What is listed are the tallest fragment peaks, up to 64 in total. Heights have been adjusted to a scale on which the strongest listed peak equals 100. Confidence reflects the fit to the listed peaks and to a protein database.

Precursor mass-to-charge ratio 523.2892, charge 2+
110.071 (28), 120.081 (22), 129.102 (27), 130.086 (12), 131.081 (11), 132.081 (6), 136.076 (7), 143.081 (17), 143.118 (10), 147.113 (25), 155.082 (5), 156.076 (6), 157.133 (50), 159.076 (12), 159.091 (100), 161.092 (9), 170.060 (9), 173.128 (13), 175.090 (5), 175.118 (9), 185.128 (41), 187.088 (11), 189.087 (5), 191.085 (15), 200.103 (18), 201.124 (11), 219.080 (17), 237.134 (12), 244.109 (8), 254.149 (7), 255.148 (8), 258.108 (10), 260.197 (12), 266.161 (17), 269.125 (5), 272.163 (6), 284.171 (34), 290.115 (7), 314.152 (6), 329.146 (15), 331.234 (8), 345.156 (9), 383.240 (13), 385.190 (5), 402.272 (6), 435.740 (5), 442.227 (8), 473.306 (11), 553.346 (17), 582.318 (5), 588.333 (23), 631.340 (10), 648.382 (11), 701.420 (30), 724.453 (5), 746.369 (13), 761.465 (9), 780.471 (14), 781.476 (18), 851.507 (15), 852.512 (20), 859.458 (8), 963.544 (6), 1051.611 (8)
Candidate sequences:
1. TGWLDAAALK | very strong
Mods: none; Formula: C48H76N12O14; Error: +3.3 ppm; Matched intensity: 34%; Bond coverage: 8 of 9; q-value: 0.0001; Protein match: Adenylosuccinate synthetase (purA, Q1LLK1); Organism: Cupriavidus metallidurans; Precursor neutral mass: 1044.564 Da; Order not shown by the fragments: T1-G2
Fragment assignments:
159.091,imm. W
701.420,y(7)
129.102,y(1)-H2O
147.113,y(1)
588.333,y(6)
329.146,internal DAAA
159.076,b(2)
260.197,y(2)
130.086,y(1)-NH3
131.081,a(2)
473.306,y(5)
258.108,internal DAA
345.156,b(3)
331.234,y(3)
402.272,y(4)
435.740,y(8)-NH3 2+
Probable co-eluting peptide: LAISMAQAGGIGIVHK/3 at m/z 522.63, with b(2) 185.128, y(2) 284.171, y(3) 383.240, y(5) 553.346, y(8) 780.471, y(9) 851.507

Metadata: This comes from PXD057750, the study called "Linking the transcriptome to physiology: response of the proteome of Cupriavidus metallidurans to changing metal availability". Sample organism: Cupriavidus metallidurans CH34. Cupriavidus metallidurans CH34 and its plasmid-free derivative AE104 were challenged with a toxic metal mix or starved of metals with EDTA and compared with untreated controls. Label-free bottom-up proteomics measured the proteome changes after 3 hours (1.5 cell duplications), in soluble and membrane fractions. The sample: medium: Tris-buffered mineral salt medium with sodium gluconate. Proteolytic enzyme: trypsin. Run on Orbitrap Exploris 480, fragmented with HCD.